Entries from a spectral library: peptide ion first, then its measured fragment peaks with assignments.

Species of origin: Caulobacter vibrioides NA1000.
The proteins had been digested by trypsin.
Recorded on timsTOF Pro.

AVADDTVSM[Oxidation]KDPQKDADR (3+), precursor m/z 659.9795
-----
357.674 / 1.2
396.159 / 1.8
409.638 / 1.3
472.206 / 1.7 b5
474.213 / 1.3
519.585 / 1.2
537.256 / 1.1
541.254 / 2.3
573.252 / 1.5 b6
579.598 / 4.8 y15 3+
614.961 / 1.4
636.300 / 4.5 y17 3+
637.958 / 1.7
638.635 / 3.4
647.965 / 1.2
653.805 / 5.5 y11 2+
654.308 / 9.0 precursor-NH3 3+
661.635 / 4.0
754.367 / 4.2
779.380 / 1.8
829.417 / 18.6 y7
836.897 / 2.6
886.888 / 1.5
904.878 / 2.1
944.438 / 2.9 y8
979.405 / 1.5
1149.510 / 2.4 b11
1150.526 / 3.1
1151.505 / 1.4
1405.669 / 4.3 y12
1621.751 / 3.9 y14
1726.801 / 2.1
1736.771 / 16.7 y15
1743.820 / 5.4 y16-CH4SO
1790.799 / 8.1 y16-NH3
1807.817 / 68.9 y16
1809.855 / 7.3
1906.880 / 5.7 y17
1914.894 / 4.2
1977.922 / 100.0 precursor
-----
Match confidence: 99%

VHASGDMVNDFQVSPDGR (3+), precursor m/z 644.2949
-----
203.089 / 5.4
215.121 / 7.2
349.649 / 5.4 b7 2+
391.897 / 6.5
395.203 / 4.8 b4
399.188 / 6.0 b8 2+
414.888 / 4.8
444.223 / 14.2 y4
448.204 / 5.2
457.213 / 4.9
484.404 / 5.3
487.186 / 12.3
507.728 / 5.3
508.599 / 5.0
513.715 / 30.1 b10 2+
519.415 / 4.9
531.251 / 100.0 y5
567.249 / 11.8 b6
587.244 / 10.0 b11 2+
596.260 / 7.2
596.772 / 5.3
630.319 / 86.3 y6
642.281 / 8.1 b12-H2O 2+
651.289 / 10.7 b12 2+
652.286 / 11.0
677.817 / 5.2
686.822 / 4.9
698.293 / 48.0 b7
699.278 / 5.7
701.321 / 8.7
741.355 / 14.0 y7-NH3
758.353 / 10.7
758.377 / 41.0 y7
797.355 / 23.3
797.361 / 11.6 b8
889.421 / 4.8
911.396 / 15.4 b9
1020.480 / 8.4 y9
1026.431 / 23.6 b10
1302.576 / 4.9
-----
Match confidence: 99%

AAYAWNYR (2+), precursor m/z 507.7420
-----
215.136 / 2.4
230.125 / 4.3
248.619 / 2.7
251.122 / 1.8
261.121 / 4.6
274.119 / 2.9
276.157 / 2.5
284.135 / 3.1
306.144 / 5.7 b3
338.183 / 4.0 y2
340.169 / 2.1
349.188 / 2.0
378.477 / 3.6
418.168 / 1.8
421.188 / 2.2 int YAW
435.212 / 4.3
441.701 / 2.5
442.194 / 2.7
442.726 / 2.2
452.222 / 19.3 y3
492.225 / 4.1 int AYAW
519.247 / 6.1
578.274 / 2.6
621.274 / 2.9 y4-NH3
632.334 / 5.8
634.287 / 2.4
638.304 / 92.6 y4
641.301 / 2.7
693.315 / 1.9
709.339 / 100.0 y5
710.329 / 6.7
746.430 / 2.6
851.503 / 2.4
872.405 / 47.9 y6
873.432 / 4.2
877.416 / 2.6
882.380 / 2.1
918.448 / 2.3
943.444 / 4.8 y7
945.449 / 4.4
-----
Match confidence: 99%

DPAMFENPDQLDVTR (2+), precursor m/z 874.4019
-----
276.165 / 1.6 y2
284.123 / 8.4 b3
339.171 / 1.8
375.124 / 1.7
387.166 / 1.9
415.165 / 6.7 b4
490.264 / 4.3 y4
490.278 / 2.7
529.270 / 2.5 y9 2+
534.232 / 4.6
562.236 / 8.4 b5
564.235 / 1.8
593.229 / 2.8
604.346 / 1.9
630.584 / 2.1
667.333 / 1.8 y11 2+
668.773 / 1.7
682.818 / 1.8
691.275 / 13.2 b6
692.266 / 2.3
693.279 / 2.4
731.403 / 2.9 y6
768.857 / 2.8
805.318 / 8.0 b7
807.307 / 2.7
846.436 / 2.2 y7
847.414 / 2.5
876.441 / 3.3
943.483 / 22.3 y8
964.308 / 2.0
1052.557 / 1.7
1057.534 / 6.7 y9
1058.510 / 4.2
1059.539 / 6.1
1145.459 / 2.4 b10
1187.576 / 4.2
1333.649 / 6.1 y11
1464.676 / 6.1 y12
1730.765 / 14.8
1747.796 / 100.0 precursor
-----
Match confidence: 99%